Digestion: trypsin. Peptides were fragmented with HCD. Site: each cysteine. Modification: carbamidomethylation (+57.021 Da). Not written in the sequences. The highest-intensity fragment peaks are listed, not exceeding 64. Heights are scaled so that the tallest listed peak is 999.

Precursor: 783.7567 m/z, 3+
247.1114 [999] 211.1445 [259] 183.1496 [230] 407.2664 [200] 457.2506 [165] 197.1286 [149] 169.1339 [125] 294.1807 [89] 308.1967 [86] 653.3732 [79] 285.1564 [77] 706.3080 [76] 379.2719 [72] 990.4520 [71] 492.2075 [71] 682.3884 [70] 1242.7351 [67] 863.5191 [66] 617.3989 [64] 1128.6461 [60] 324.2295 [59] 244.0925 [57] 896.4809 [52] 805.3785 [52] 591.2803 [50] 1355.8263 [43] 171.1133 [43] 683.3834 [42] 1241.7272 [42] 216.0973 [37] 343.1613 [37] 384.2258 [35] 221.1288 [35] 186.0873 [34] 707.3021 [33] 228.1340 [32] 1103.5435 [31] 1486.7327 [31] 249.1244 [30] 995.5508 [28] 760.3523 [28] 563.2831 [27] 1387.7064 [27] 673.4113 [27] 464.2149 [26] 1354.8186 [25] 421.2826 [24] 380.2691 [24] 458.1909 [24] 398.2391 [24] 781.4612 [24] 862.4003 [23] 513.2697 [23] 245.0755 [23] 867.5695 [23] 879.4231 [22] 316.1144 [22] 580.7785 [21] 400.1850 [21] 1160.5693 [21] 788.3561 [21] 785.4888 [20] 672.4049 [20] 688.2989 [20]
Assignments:
247.1114  y(2)
457.2506  y(4)
653.3732  y(6)
863.5191  y(8)
249.1244  b(2)
492.2075  b(4)
591.2803  b(5)
706.3080  b(6)
805.3785  b(7)
862.4003  b(8)
990.4520  b(9)
1103.5435  b(10)
1160.5693  b(11)
1387.7064  b(13)
688.2989  b(6)-H2O
788.3561  b(7)-NH3
221.1288  a(2)
464.2149  a(4)
563.2831  a(5)
169.1339  int. VP-CO
171.1133  int. IG
183.1496  int. PI-CO
186.0873  int. GQ
197.1286  int. VP
211.1445  int. PI
216.0973  int. TN
228.1340  int. IN
244.0925  int. NE
285.1564  int. VGQ
294.1807  int. PVP
308.1967  int. PIP
343.1613  int. NEV
384.2258  int. GINV
398.2391  int. VGQI
400.1850  int. DVGQ
407.2664  int. VPIP
458.1909  int. NEVD
Leading candidate: FTNEVDVGQIGINVPIPVPLPM [very high]
Modified residues: none; Chemical formula: C108H173N25O31S; Calculated mass: 2348.2450 Da; Error: +1.4 ppm; Precursor neutral mass: 2348.248 Da; Specificity: one end was not made by the enzyme